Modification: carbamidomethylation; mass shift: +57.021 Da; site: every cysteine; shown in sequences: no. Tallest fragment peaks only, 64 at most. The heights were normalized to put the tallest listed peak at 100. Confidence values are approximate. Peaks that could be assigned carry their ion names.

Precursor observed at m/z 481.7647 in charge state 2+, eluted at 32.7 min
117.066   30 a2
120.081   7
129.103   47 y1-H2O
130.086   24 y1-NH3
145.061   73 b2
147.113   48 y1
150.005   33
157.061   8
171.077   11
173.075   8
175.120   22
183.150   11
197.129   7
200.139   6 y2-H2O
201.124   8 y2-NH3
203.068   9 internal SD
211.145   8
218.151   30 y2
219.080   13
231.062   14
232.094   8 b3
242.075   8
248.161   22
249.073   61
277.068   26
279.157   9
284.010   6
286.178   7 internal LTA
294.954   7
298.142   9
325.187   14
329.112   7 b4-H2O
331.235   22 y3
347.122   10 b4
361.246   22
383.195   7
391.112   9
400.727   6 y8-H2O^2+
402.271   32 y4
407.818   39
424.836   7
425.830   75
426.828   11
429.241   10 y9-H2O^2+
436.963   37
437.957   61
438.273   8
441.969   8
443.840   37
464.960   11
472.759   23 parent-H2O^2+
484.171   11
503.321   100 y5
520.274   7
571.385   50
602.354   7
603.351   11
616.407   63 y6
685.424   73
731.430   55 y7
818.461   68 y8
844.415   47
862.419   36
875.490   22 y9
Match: SGSDLTALAK
Reliability: 0.99
Next best: n/a
Modified residues: none
Matched intensity: 45%
Bond coverage: 9 of 9
Protein: Spastin (SPAST, Q9UBP0)
Residues: 545-554
Taxon: Homo sapiens
Neutral mass: 961.515 Da

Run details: Sample: Homo sapiens. Which fragmentation method? HCD.